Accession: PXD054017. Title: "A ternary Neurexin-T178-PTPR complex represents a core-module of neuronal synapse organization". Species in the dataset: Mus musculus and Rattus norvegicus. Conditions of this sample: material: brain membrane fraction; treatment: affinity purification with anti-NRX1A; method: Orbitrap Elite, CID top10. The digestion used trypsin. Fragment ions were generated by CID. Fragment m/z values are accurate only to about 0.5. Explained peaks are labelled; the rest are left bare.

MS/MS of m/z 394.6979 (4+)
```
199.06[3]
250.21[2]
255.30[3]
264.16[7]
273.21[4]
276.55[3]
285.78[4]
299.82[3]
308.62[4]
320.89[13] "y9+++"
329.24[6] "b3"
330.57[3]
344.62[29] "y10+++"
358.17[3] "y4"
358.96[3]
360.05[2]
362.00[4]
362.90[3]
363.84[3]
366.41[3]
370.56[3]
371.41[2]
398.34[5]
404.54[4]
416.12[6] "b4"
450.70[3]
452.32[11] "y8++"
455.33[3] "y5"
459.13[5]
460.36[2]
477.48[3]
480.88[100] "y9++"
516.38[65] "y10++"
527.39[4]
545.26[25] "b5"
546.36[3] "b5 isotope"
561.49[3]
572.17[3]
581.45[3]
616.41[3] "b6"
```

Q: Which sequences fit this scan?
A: KAESEAGERYPGGPK, very high, 99%

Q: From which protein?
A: Sorbin and SH3 domain containing 1 (Sorbs1, A0A5F8MPJ2, Mus musculus), residues 1028 to 1042.

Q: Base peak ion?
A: The peak at m/z 480.88 is y9++: the last 9 residues (GERYPGGPK), charge 2+.

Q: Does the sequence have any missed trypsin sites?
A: Cleavage was missed after K1 and R9, for a total of 2.

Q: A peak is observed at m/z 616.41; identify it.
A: m/z 616.41, ion b6, the first 6 residues (KAESEA), charge 1+.